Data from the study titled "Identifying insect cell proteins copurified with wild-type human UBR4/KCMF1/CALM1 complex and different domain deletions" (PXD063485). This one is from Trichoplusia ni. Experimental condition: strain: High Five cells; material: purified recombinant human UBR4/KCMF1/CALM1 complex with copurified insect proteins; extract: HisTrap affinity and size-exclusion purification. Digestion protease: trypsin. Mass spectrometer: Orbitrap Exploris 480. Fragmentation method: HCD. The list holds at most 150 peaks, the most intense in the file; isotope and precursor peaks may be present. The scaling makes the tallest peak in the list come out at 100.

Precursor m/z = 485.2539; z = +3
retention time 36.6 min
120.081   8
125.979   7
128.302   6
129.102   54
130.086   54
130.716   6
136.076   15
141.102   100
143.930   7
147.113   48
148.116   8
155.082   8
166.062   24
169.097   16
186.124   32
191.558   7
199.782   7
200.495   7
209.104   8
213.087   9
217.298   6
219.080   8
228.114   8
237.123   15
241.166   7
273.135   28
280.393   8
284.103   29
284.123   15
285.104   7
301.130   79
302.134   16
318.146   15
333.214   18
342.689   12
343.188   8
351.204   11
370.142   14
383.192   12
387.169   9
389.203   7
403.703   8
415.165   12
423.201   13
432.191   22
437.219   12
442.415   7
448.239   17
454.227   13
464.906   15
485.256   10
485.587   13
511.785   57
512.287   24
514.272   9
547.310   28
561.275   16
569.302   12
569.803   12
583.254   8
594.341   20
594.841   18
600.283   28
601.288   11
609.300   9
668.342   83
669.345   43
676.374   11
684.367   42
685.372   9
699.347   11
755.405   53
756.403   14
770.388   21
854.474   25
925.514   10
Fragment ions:
m/z 147.113: y1
m/z 333.214: y3
m/z 448.239: y4
m/z 547.310: y5
m/z 684.367: y6
m/z 342.689: y6(2+)
m/z 755.405: y7
m/z 854.474: y8
m/z 925.514: y9
m/z 511.785: y10(2+)
m/z 569.302: y11(2+)
m/z 186.124: b1
m/z 432.191: b3
m/z 600.283: b5
m/z 699.347: b6
m/z 770.388: b7
m/z 454.227: b8(2+)
m/z 561.275: b10(2+)
m/z 129.102: y1-H2O
m/z 130.086: y1-NH3
m/z 415.165: b3-NH3
m/z 583.254: b5-NH3
m/z 485.256: prec(3+)
m/z 141.102: int(PA-CO)
m/z 169.097: int(PA)
m/z 209.104: int(AH)
m/z 213.087: int(DP)
m/z 284.123: int(DPA)
m/z 302.134: int(VDS)
m/z 383.192: int(DPAV)
m/z 423.201: int(AHVD)
m/z 148.116: y1 iso1
m/z 343.188: y6(2+) iso1
m/z 485.587: prec(3+) iso1
m/z 512.287: y10(2+) iso1
m/z 569.803: y11(2+) iso1
m/z 601.288: b5 iso1
m/z 685.372: y6 iso1
m/z 756.403: y7 iso1
Proposed sequence: [+57.0215]-KMDPAVAHVDSVK
Match probability: 70%
Could also be: K[+57.0215]MDPAVAHVDSVK (prob. 20%)
Measured neutral mass: 1452.740 Da